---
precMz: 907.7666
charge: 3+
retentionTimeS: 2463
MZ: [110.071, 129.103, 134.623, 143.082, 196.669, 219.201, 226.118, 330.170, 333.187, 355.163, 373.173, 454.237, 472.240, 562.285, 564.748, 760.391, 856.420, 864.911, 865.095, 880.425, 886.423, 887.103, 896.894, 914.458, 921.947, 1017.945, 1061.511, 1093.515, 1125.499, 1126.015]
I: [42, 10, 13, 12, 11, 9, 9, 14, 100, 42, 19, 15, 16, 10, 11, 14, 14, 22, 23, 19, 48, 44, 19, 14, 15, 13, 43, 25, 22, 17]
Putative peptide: AATEVSKELSESQVHM(ox)M(ox)AAAVADGTR (good)
Mods: oxidation on M16 and oxidation on M17
Precursor error: +1.3 ppm
Bonds covered: 8 of 25
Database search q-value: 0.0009
Protein: A-kinase anchor protein 12 (AKAP12, Q02952)
Location: 876-901
Organism: Homo sapiens
Measured neutral mass: 2720.278 Da
Order not shown by the fragments: T3-E4, S6-K7, E8-L9, S10-H15, M16-A18, A19-D23, G24-R26
Marked peaks: 333.19 y3; 355.16 b4-18; 110.07 imm. H; 1093.52 b21-17^2; 1125.50 y11; 896.89 y17^2; 373.17 b4; 472.24 b5; 454.24 b5-18; 760.39 y8; 1017.95 y19^2; 143.08 b2; 226.12 b3-18

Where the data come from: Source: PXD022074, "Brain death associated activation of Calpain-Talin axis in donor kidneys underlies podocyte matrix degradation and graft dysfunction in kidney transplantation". The specimen is from Homo sapiens. Sample conditions: run type: fraction series; material: kidney cortex biopsy, pooled; fraction: gel slice 03. The proteins had been digested by trypsin. The instrument was Q Exactive HF.